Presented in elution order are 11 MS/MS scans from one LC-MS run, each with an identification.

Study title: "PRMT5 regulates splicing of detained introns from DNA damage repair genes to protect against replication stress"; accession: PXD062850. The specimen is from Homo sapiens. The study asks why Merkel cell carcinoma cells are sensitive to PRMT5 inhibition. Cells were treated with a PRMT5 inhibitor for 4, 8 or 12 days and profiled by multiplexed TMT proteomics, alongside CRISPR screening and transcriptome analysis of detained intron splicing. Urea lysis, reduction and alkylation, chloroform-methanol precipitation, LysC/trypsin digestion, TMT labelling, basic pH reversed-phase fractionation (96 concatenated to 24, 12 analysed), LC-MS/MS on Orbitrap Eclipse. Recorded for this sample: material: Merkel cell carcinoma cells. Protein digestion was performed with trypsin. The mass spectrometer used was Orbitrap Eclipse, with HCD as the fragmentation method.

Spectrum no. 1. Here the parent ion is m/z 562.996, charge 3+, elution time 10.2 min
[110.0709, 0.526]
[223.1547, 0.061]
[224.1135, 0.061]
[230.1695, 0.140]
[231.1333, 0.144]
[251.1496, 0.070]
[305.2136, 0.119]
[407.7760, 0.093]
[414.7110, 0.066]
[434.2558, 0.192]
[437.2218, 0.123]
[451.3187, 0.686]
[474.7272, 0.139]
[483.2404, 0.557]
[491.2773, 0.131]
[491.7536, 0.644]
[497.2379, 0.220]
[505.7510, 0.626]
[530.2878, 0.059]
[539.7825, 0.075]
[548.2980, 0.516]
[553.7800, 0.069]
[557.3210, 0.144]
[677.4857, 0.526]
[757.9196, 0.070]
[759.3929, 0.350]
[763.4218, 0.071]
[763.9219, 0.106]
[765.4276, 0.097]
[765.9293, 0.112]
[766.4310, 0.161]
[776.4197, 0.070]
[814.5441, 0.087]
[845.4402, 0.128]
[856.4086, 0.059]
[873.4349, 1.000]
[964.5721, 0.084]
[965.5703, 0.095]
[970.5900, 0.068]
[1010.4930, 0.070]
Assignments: 451.3187 is y1, 677.4857 is y3, 814.5441 is y4, 407.7760 is y4(2+), 434.2558 is b1, 491.2773 is b2, 548.2980 is b3, 759.3929 is b5, 873.4349 is b6, 1010.4930 is b7, 505.7510 is b7(2+), 530.2878 is b3-H2O, 856.4086 is b6-NH3, 497.2379 is b7-NH3(2+), 553.7800 is b8-NH3(2+), 845.4402 is a6, 557.3210 is precursor-NH3(3+), 223.1547 is internal HL-CO, 251.1496 is internal HL, 110.0709 is H immonium, 305.2136 is whole tag
Likeliest peptide: (+304.21)-EGGPNNHLLK(+304.21) (prob. 99%)
Modifications: a TMTpro tag on the N-terminus and a TMTpro tag on K10 | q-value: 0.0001 | From protein: Carboxypeptidase E (CPE, P16870) | Position in protein: 204-213

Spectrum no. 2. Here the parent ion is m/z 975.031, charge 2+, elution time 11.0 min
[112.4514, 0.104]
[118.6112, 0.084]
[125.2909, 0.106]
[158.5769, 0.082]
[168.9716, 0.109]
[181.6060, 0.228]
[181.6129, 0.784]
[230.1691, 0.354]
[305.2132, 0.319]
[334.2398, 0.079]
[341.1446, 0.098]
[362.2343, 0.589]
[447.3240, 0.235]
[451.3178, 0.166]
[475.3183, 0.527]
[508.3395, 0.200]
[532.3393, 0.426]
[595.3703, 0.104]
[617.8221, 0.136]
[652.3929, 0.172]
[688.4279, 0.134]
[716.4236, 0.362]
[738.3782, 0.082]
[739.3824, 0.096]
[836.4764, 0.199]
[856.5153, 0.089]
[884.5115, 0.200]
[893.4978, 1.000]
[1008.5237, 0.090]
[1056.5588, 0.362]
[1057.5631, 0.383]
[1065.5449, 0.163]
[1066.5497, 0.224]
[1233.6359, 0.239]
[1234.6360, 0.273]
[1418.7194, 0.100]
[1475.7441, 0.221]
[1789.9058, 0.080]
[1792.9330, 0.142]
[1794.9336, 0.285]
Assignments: 451.3178 is y1, 508.3395 is y2, 595.3703 is y3, 652.3929 is y4, 836.4764 is y6, 893.4978 is y7, 1008.5237 is y8, 1065.5449 is y9, 1233.6359 is y11, 362.2343 is b1, 475.3183 is b2, 532.3393 is b3, 716.4236 is b5, 884.5115 is b7, 1056.5588 is b9, 334.2398 is a1, 447.3240 is a2, 688.4279 is a5, 856.5153 is a7, 341.1446 is internal PAGD, 305.2132 is whole tag, 1057.5631 is b9+i, 1234.6360 is y11+i
Likeliest peptide: (+304.21)-GLGPSPAGDGPSGSGK(+304.21) (prob. 99%)
Modifications: a TMTpro tag on the N-terminus and a TMTpro tag on K16 | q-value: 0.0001 | From protein: Bcl2-associated agonist of cell death (BAD, Q92934) | Position in protein: 21-36

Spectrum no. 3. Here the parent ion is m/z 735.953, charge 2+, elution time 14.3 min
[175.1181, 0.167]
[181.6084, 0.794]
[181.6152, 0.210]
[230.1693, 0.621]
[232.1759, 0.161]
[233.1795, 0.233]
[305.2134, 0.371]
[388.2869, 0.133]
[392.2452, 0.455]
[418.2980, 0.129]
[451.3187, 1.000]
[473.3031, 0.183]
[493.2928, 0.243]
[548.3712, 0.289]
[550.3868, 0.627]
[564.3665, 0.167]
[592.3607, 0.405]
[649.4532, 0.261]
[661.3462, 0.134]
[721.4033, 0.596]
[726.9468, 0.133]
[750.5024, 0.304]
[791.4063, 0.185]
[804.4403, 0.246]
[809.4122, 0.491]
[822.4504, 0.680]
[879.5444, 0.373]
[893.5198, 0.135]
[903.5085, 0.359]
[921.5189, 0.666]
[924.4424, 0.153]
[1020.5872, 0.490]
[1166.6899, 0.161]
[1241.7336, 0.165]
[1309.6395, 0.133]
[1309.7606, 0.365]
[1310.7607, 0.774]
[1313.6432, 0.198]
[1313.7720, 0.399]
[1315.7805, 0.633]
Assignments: 451.3187 is y1, 550.3868 is y2, 649.4532 is y3, 750.5024 is y4, 879.5444 is y5, 392.2452 is b1, 493.2928 is b2, 592.3607 is b3, 721.4033 is b4, 822.4504 is b5, 921.5189 is b6, 1020.5872 is b7, 804.4403 is b5-H2O, 903.5085 is b6-H2O, 564.3665 is a3, 893.5198 is a6, 726.9468 is precursor-H2O(2+), 305.2134 is whole tag
Likeliest peptide: (+304.21)-STVETVVK(+304.21) (prob. 99%)
Modifications: a TMTpro tag on the N-terminus and a TMTpro tag on K8 | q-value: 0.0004 | From protein: Probable ATP-dependent RNA helicase DHX35 (DHX35, Q9H5Z1) | Position in protein: 260-267

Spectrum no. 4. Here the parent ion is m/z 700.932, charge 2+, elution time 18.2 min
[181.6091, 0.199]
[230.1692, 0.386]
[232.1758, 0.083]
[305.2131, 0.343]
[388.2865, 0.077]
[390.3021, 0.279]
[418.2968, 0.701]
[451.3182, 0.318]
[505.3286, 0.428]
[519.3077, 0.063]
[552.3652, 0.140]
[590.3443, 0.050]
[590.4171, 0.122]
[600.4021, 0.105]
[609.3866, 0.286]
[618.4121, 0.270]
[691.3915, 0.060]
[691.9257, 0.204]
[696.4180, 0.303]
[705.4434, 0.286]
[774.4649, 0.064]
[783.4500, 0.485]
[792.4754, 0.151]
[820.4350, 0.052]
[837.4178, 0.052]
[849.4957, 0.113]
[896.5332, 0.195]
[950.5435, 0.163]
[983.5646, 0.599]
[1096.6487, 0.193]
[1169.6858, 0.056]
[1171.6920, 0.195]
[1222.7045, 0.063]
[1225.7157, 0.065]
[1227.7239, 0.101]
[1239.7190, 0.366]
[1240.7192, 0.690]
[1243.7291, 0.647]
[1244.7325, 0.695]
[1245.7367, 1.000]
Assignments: 451.3182 is y1, 552.3652 is y2, 609.3866 is y3, 696.4180 is y4, 783.4500 is y5, 896.5332 is y6, 983.5646 is y7, 418.2968 is b1, 505.3286 is b2, 618.4121 is b3, 705.4434 is b4, 792.4754 is b5, 849.4957 is b6, 950.5435 is b7, 600.4021 is b3-H2O, 774.4649 is b5-H2O, 390.3021 is a1, 590.4171 is a3, 691.9257 is precursor-H2O(2+), 305.2131 is whole tag
Likeliest peptide: (+304.21)-LSLSSGTK(+304.21) (prob. 99%)
Modifications: a TMTpro tag on the N-terminus and a TMTpro tag on K8 | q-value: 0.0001 | From protein: Serine/threonine-protein phosphatase 4 regulatory subunit 3A (PPP4R3A, Q6IN85) | Position in protein: 746-753

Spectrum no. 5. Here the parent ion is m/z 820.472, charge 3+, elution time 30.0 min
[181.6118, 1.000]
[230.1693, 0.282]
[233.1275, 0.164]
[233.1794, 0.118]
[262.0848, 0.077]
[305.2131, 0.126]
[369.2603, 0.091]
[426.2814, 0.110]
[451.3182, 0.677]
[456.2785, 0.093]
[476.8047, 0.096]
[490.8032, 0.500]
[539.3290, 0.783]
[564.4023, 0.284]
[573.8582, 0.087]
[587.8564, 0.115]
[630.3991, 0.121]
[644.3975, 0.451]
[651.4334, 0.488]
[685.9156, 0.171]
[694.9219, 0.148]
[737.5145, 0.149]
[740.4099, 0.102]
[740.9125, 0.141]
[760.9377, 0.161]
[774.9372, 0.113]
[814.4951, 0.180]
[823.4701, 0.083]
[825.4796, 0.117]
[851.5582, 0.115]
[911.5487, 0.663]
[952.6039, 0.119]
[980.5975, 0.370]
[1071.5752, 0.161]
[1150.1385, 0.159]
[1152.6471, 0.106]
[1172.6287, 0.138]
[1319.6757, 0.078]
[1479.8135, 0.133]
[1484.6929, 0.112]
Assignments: 451.3182 is y1, 564.4023 is y2, 651.4334 is y3, 814.4951 is y4, 911.5487 is y5, 456.2785 is y5(2+), 1071.5752 is y6, 1172.6287 is y7, 1479.8135 is y10, 740.4099 is y10(2+), 737.5145 is b1, 369.2603 is b1(2+), 851.5582 is b2, 426.2814 is b2(2+), 980.5975 is b3, 490.8032 is b3(2+), 539.3290 is b4(2+), 587.8564 is b5(2+), 644.3975 is b6(2+), 694.9219 is b7(2+), 774.9372 is b8(2+), 823.4701 is b9(2+), 685.9156 is b7-H2O(2+), 952.6039 is a3, 262.0848 is internal TC(+57.02), 305.2131 is whole tag, 740.9125 is y10(2+)+i
Likeliest peptide: (+304.21)-K(+304.21)NEPPLTC(+57.02)PYSLK(+304.21) (prob. 99%)
Modifications: a TMTpro tag on the N-terminus, a TMTpro tag on K1, carbamidomethylation on C8 and a TMTpro tag on K13 | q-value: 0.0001 | From protein: Translocation protein SEC63 homolog (SEC63, Q9UGP8) | Position in protein: 288-300

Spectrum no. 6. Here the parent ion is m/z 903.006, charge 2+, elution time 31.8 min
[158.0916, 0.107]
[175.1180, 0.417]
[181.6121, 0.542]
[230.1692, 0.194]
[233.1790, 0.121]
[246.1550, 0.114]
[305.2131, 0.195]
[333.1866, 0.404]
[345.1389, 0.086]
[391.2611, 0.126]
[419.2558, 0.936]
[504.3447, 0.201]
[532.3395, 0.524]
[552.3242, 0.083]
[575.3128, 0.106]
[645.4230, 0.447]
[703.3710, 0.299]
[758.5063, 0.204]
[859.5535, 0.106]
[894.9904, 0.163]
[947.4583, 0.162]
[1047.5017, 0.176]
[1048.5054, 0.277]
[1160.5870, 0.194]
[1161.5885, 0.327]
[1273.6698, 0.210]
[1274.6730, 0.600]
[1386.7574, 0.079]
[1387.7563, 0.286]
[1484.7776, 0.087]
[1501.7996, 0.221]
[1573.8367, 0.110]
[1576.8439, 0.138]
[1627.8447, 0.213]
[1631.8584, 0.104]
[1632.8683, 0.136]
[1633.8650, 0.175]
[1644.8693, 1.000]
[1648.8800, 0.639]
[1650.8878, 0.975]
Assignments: 175.1180 is y1, 246.1550 is y2, 333.1866 is y3, 575.3128 is y5, 703.3710 is y6, 1047.5017 is y9, 1160.5870 is y10, 1273.6698 is y11, 1386.7574 is y12, 419.2558 is b1, 532.3395 is b2, 645.4230 is b3, 758.5063 is b4, 859.5535 is b5, 158.0916 is y1-NH3, 391.2611 is a1, 504.3447 is a2, 345.1389 is internal TNE, 305.2131 is whole tag
Likeliest peptide: (+304.21)-NILLTNEQLESAR (prob. 99%)
Modifications: a TMTpro tag on the N-terminus | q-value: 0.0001 | From protein: Sideroflexin-1 (SFXN1, Q9H9B4) | Position in protein: 36-48

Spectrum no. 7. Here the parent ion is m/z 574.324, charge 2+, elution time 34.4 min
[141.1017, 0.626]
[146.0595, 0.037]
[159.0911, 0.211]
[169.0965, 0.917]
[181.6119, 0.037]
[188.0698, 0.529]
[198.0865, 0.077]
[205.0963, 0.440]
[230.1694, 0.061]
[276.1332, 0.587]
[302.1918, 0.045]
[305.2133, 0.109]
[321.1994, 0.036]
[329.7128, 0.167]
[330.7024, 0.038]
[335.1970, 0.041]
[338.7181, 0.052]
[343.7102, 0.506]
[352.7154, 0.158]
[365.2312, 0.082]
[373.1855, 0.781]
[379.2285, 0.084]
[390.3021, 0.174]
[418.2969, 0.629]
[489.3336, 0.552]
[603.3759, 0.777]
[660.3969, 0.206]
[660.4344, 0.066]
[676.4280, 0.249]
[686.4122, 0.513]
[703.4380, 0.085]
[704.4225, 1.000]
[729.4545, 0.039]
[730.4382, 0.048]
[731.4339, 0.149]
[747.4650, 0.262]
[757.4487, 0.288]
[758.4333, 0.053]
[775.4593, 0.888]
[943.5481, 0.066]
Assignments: 205.0963 is y1, 276.1332 is y2, 373.1855 is y3, 418.2969 is b1, 489.3336 is b2, 603.3759 is b3, 704.4225 is b4, 775.4593 is b5, 943.5481 is b7, 686.4122 is b4-H2O, 757.4487 is b5-H2O, 758.4333 is b5-NH3, 390.3021 is a1, 676.4280 is a4, 747.4650 is a5, 141.1017 is internal AP-CO, 169.0965 is internal AP, 159.0911 is W immonium, 305.2133 is whole tag
Likeliest peptide: (+304.21)-LANTAPAW (prob. 99%)
Modifications: a TMTpro tag on the N-terminus | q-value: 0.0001 | From protein: SWI/SNF-related matrix-associated actin-dependent regulator of chromatin subfamily B member 1 (SMARCB1, Q12824) | Position in protein: 378-385

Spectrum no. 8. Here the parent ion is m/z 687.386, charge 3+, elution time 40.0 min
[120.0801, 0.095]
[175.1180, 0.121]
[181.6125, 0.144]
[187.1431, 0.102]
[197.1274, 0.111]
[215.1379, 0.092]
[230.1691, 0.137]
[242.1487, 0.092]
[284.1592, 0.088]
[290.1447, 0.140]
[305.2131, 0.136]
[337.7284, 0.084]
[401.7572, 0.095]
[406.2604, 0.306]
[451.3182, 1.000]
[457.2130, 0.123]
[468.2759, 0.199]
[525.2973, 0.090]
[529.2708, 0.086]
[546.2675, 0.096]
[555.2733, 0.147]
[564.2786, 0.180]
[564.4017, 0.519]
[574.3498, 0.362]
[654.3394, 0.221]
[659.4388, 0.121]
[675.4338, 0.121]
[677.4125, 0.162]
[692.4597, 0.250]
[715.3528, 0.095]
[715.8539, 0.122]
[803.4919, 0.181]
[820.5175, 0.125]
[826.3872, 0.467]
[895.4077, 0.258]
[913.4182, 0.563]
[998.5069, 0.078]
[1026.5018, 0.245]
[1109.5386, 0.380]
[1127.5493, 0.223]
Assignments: 451.3182 is y1, 564.4017 is y2, 692.4597 is y3, 820.5175 is y4, 468.2759 is b1, 525.2973 is b2, 654.3394 is b3, 826.3872 is b5, 913.4182 is b6, 1026.5018 is b7, 1127.5493 is b8, 675.4338 is y3-NH3, 803.4919 is y4-NH3, 895.4077 is b6-H2O, 1109.5386 is b8-H2O, 998.5069 is a7, 187.1431 is internal LT-CO, 197.1274 is internal LT-H2O, 215.1379 is internal LT, 242.1487 is internal LQ, 305.2131 is whole tag
Likeliest peptide: (+304.21)-YGEGDSLTLQQLK(+304.21) (prob. 99%)
Modifications: a TMTpro tag on the N-terminus and a TMTpro tag on K13 | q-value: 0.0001 | From protein: Metal cation symporter ZIP14 (SLC39A14, Q15043) | Position in protein: 51-63

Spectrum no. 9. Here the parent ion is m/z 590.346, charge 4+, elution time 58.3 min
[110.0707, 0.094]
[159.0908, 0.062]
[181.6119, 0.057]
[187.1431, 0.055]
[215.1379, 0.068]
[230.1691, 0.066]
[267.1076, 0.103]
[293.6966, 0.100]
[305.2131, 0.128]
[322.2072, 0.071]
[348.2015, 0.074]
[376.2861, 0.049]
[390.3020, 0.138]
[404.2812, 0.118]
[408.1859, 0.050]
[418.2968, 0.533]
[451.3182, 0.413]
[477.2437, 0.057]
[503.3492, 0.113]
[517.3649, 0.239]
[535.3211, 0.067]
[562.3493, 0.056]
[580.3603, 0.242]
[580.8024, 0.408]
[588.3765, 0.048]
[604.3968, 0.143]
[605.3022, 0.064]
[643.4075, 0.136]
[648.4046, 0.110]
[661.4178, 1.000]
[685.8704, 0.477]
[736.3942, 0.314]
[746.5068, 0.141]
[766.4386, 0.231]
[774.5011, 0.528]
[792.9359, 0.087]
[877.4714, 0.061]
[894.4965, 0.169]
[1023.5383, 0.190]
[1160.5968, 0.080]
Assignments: 451.3182 is y1, 580.3603 is y2, 766.4386 is y3, 894.4965 is y4, 1023.5383 is y5, 1160.5968 is y6, 580.8024 is y6(2+), 685.8704 is y8(2+), 736.3942 is y9(2+), 792.9359 is y10(2+), 418.2968 is b1, 517.3649 is b2, 604.3968 is b3, 661.4178 is b4, 774.5011 is b5, 562.3493 is y2-H2O, 877.4714 is y4-NH3, 643.4075 is b4-H2O, 390.3020 is a1, 746.5068 is a5, 187.1431 is internal IT-CO, 215.1379 is internal IT, 267.1076 is internal HE, 348.2015 is internal PIH, 477.2437 is internal PIHE, 605.3022 is internal PIHEQ, 110.0707 is H immonium, 159.0908 is W immonium, 305.2131 is whole tag
Likeliest peptide: (+304.21)-IVSGIITPIHEQWEK(+304.21) (prob. 99%)
Modifications: a TMTpro tag on the N-terminus and a TMTpro tag on K15 | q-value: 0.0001 | From protein: Proteasome inhibitor PI31 subunit (PSMF1, Q92530) | Position in protein: 134-148

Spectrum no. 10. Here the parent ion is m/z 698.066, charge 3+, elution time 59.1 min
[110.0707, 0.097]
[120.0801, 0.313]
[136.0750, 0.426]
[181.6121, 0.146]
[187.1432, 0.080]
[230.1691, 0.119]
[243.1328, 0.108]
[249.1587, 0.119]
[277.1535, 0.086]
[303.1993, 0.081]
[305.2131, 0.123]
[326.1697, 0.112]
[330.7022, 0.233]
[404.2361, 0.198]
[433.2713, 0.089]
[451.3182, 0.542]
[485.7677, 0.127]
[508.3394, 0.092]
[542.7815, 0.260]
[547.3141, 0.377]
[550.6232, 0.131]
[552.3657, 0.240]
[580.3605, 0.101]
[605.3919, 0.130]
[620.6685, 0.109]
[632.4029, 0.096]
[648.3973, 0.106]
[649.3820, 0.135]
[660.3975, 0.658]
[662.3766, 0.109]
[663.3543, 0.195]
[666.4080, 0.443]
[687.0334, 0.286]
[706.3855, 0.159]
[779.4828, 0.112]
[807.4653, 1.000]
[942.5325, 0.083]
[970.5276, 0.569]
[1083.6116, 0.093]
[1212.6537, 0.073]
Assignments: 451.3182 is y1, 552.3657 is y2, 666.4080 is y3, 433.2713 is b1, 547.3141 is b2, 660.3975 is b3, 807.4653 is b4, 970.5276 is b5, 1083.6116 is b6, 1212.6537 is b7, 648.3973 is y3-H2O, 649.3820 is y3-NH3, 632.4029 is a3, 942.5325 is a5, 243.1328 is internal LE, 249.1587 is internal YL-CO, 277.1535 is internal YL, 120.0801 is F immonium, 136.0750 is Y immonium, 305.2131 is whole tag
Likeliest peptide: (+304.21)-QNLFYLETLNTK(+304.21) (prob. 99%)
Modifications: a TMTpro tag on the N-terminus and a TMTpro tag on K12 | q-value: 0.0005 | From protein: Exportin-6 (XPO6, Q96QU8) | Position in protein: 998-1009

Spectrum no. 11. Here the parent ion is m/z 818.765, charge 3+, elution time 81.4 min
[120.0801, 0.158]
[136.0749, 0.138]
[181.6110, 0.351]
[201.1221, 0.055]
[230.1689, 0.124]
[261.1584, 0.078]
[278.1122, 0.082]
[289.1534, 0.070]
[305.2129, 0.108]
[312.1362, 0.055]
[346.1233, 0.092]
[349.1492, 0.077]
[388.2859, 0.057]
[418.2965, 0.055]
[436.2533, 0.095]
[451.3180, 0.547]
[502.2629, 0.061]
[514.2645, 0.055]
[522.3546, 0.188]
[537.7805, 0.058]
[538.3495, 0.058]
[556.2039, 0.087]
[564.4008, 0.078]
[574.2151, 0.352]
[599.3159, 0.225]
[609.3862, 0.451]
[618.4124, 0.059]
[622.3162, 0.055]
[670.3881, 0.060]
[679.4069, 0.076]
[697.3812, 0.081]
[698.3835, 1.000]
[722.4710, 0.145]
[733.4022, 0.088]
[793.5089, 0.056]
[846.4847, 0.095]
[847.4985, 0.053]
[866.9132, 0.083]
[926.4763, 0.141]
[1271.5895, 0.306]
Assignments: 451.3180 is y1, 522.3546 is y2, 609.3862 is y3, 722.4710 is y4, 793.5089 is y5, 436.2533 is b1, 599.3159 is b2, 698.3835 is b3, 926.4763 is b5, 1271.5895 is b8, 670.3881 is a3, 201.1221 is internal IS, 278.1122 is internal YN, 346.1233 is internal TED, 349.1492 is internal YNA, 574.2151 is internal PMTED, 136.0749 is Y immonium, 305.2129 is whole tag
Likeliest peptide: (+304.21)-MYVPMTEDIYNAISAK(+304.21) (prob. 99%)
Modifications: a TMTpro tag on the N-terminus and a TMTpro tag on K16 | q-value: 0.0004 | From protein: Long-chain fatty acid transport protein 2 (SLC27A2, O14975) | Position in protein: 601-616